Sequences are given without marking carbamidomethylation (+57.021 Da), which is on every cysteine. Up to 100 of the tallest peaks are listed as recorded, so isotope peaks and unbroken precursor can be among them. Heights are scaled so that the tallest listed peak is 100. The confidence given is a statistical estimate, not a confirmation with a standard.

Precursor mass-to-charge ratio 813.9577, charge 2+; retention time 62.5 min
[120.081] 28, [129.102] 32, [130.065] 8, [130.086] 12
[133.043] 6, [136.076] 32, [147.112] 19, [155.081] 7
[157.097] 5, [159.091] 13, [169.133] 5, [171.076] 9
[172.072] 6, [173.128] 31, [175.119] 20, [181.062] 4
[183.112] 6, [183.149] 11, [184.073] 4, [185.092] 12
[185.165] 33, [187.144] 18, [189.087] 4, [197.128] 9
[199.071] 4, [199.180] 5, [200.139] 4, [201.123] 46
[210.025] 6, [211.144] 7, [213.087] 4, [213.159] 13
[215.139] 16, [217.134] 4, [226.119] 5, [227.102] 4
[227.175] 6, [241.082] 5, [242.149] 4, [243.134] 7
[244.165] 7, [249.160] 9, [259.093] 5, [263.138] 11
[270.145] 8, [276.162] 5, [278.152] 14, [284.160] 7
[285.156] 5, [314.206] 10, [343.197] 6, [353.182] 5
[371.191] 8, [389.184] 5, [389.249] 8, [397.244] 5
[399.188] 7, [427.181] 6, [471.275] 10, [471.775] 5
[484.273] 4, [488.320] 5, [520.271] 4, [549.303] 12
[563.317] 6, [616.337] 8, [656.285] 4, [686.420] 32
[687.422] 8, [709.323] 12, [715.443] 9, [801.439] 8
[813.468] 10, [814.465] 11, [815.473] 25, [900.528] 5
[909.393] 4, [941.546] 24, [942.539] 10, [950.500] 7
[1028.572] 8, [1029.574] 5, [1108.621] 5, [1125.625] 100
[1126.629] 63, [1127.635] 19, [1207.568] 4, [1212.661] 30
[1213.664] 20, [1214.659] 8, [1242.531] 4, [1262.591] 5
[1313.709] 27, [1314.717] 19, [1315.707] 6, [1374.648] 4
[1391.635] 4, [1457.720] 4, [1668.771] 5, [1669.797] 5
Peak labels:
| m/z | ion |
|---|---|
| 175.12 | y1 +R |
| 276.16 | y2 +T |
| 389.25 | y3 +L |
| 488.32 | y4 +V |
| 715.44 | y6 +NL |
| 941.55 | y8 +PE |
| 471.28 | y8++ |
| 1028.57 | y9 +S |
| 1125.63 | y10 +P |
| 563.32 | y10++ |
| 1212.66 | y11 +S |
| 1313.71 | y12 +T |
| 201.12 | b2 +SL |
| 314.21 | b3 +L |
| 183.11 | b2-H2O |
| 397.24 | b4-H2O |
| 484.27 | b5-H2O |
| 173.13 | a2 |
| 471.78 | y8++ M+1 |
| 1029.57 | y9 M+1 |
| 1126.63 | y10 M+1 |
| 1127.64 | y10 M+2 |
| 1213.66 | y11 M+1 |
| 1214.66 | y11 M+2 |
| 1314.72 | y12 M+1 |
Proposed peptides:
- SLLTSPSPENLVLTR: 99%
Molecular formula: C71H123N19O24
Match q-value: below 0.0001
Precursor neutral mass: 1625.901 Da

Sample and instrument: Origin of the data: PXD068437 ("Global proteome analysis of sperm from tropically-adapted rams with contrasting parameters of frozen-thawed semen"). Source organism: Ovis aries. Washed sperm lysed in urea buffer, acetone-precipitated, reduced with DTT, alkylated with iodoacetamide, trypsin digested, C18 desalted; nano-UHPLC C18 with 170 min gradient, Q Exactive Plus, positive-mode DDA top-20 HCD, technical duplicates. Sample conditions: strain: hair sheep. Cleavage enzyme: trypsin. Source instrument: Q Exactive Plus.